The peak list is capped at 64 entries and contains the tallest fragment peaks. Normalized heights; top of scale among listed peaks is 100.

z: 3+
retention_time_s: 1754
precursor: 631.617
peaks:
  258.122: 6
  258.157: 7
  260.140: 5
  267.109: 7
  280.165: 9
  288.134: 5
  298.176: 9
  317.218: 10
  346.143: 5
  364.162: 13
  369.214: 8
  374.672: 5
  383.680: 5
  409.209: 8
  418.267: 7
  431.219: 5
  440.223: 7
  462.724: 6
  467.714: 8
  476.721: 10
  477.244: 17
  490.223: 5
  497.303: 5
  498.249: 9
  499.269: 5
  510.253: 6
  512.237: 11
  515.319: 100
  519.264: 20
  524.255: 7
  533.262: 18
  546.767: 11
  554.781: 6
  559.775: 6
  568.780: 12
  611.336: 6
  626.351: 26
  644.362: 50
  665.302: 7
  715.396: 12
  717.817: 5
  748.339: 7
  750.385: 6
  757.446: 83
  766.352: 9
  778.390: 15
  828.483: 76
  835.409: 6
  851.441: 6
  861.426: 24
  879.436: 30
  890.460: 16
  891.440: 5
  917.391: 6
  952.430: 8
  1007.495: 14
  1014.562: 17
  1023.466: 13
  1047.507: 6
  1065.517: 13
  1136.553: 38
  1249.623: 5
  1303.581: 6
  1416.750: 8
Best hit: VMDLMGDTLC(cam)C(cam)VVHDK
Conf.: 90%
Also possible: none
Mods: carbamidomethylation on C10 and carbamidomethylation on C11
Theoretical neutral mass: 1891.8300 Da
Matched intensity: 2%
Cleavages seen: 4 of 15
Measured neutral mass: 1891.829 Da
Order not shown by the fragments: V1-D3, G6-L9, C10-K16
What each peak is: {"917.391": "y7", "1303.581": "y11", "717.817": "y12(2+)", "346.143": "b3"}
Likely interfering peptide: LPEHPGFTWAIEPTVAK (3+), giving y3 317.218, y4 418.267, b4 477.244, y5 515.319, y6 644.362, y7 757.446, b7 778.390, y8 828.483, b8 879.436, y9 1014.562, b9 1065.517, b10 1136.553, y13 1416.750

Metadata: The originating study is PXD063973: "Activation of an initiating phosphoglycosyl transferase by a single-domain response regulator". Sampled organism(s): Myxococcus xanthus DK 1622. Experimental condition: strain: DK1622 background; material: cells. The digest was prepared with trypsin. The instrument was Orbitrap Exploris 480, and the fragmentation method was HCD.